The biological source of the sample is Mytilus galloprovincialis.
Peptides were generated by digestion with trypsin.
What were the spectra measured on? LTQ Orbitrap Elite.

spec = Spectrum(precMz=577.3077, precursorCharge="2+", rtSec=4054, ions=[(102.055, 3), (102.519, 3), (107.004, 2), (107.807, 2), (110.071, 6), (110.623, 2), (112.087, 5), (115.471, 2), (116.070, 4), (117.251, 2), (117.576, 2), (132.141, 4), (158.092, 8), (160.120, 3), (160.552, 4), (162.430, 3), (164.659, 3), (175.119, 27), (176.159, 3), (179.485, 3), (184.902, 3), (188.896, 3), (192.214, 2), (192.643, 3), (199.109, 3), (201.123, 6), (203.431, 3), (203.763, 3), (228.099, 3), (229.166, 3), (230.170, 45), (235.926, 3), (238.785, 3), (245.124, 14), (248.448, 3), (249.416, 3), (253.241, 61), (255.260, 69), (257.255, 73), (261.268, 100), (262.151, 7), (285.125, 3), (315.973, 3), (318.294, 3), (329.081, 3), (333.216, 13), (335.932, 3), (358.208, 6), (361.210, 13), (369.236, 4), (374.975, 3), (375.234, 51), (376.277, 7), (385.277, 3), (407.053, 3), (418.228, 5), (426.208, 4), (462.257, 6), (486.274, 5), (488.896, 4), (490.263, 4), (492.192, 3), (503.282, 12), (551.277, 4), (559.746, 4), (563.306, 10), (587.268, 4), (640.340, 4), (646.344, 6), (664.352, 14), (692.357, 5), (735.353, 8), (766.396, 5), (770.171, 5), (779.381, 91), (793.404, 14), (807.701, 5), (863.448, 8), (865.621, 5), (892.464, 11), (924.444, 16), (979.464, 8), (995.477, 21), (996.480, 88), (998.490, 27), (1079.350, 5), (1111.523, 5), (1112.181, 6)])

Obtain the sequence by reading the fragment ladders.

Converting the precursor at m/z 577.3077 (2+) to neutral mass gives 1152.601 Da.

y series, reading in from the C-terminus, initial value water plus a proton (19.018):
y1 175.119: +156.101 = R
y2 262.151: +87.032 = S
y3 375.234: +113.083 = L/I
y4 490.263: +115.029 = D
y6 692.357: +202.094 = a gap, perhaps A + M, or T + T
y7 793.404: +101.047 = T
Last y ion to whole peptide (MH+): 360.20 = M with the terminal +229.16

b fragments, read from the N-terminus, starting with one proton (1.007):
b1 361.210: +360.203 = M with the terminal +229.16
b2 462.257: +101.047 = T
b3 563.306: +101.049 = T
b4 664.352: +101.046 = T
b5 779.381: +115.029 = D
b6 892.464: +113.083 = L/I
Last b ion to MH+ minus water: 243.13 = a gap, perhaps R + S

The peptide (tmt)-MTTTDLSR is the match, with a theoretical mass of 1152.601 Da. Telling L from I takes more than these masses.

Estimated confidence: near certain
Peak labels:
- 779.381: b5
- 375.234: y3
- 230.170: whole tag
- 175.119: y1
- 664.352: b4
- 793.404: y7
- 245.124: y2-17
- 361.210: b1
- 333.216: a1
- 892.464: b6
- 563.306: b3
- 158.092: y1-17
- 262.151: y2
- 462.257: b2
- 646.344: b4-18
- 358.208: y3-17
- 112.087: imm(R-17)
- 692.357: y6
- 490.263: y4